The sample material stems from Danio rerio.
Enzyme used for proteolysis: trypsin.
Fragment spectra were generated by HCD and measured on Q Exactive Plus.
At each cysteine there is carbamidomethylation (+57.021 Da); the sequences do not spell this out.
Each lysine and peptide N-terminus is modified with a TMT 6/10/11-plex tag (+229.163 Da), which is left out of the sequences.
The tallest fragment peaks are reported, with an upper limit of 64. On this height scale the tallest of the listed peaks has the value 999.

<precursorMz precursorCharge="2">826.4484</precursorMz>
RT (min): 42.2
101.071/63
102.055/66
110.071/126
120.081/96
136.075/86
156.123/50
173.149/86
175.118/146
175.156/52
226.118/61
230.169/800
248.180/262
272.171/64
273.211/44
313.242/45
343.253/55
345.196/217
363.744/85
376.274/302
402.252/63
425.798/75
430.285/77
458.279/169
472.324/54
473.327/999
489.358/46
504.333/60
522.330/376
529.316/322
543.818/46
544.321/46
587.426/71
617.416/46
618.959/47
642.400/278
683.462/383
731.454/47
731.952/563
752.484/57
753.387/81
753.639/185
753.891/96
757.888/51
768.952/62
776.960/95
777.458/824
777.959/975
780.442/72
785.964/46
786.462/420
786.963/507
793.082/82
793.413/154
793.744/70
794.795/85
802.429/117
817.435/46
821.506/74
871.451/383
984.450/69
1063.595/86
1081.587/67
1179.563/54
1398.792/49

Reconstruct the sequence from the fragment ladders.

Precursor neutral mass is 1650.882 Da (m/z 826.4484, charge state 2+).

y series, reading in from the C-terminus, initial value water plus a proton (19.018):
y1 376.274: +357.256 = K(+229.16)
y2 473.327: +97.053 = P
y4 683.462: +210.135 = a gap that could be L/I + P
MH+ exceeds the last y ion by 968.43, corresponding to an open gap

b ladder as read from the N-terminus, with a proton (1.007) as the base:
b1 345.196: +344.189 = D with the terminal +229.16
b2 458.279: +113.083 = L/I
b3 529.316: +71.037 = A
b4 642.400: +113.084 = L/I
b5 802.429: +160.029 = C(+57.02)
b? 1179.563: +377.134 = an open gap
(MH+ - H2O) less the final b ion: 454.32 = a gap that could be K(+229.16) + P

Between the cleavages of b 802.429 and y 683.462, by the precursor mass: 167.01 = S(+79.97)

These singly charged ions give only part of the sequence: DLALCS(+79.97)<gap 210.135>PK. Read L as L or I.

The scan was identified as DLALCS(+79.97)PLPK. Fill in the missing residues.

210.135: PL, 210.137 by calculation
The whole peptide comes to 1650.882 Da, against 1650.882 measured.

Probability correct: 0.99
What each peak is: 230.169 = tag ion, 345.196 = b1, 376.274 = y1, 430.285 = a2, 458.279 = b2, 473.327 = y2, 529.316 = b3, 642.400 = b4, 683.462 = y4, 752.484 = y5-H3PO4, 777.458 = p-H3PO4^2, 777.959 = p-H3PO4^2+i, 802.429 = b5, 817.435 = p-H2O^2, 871.451 = b6-H3PO4, 1081.587 = b8-H3PO4, 1179.563 = b8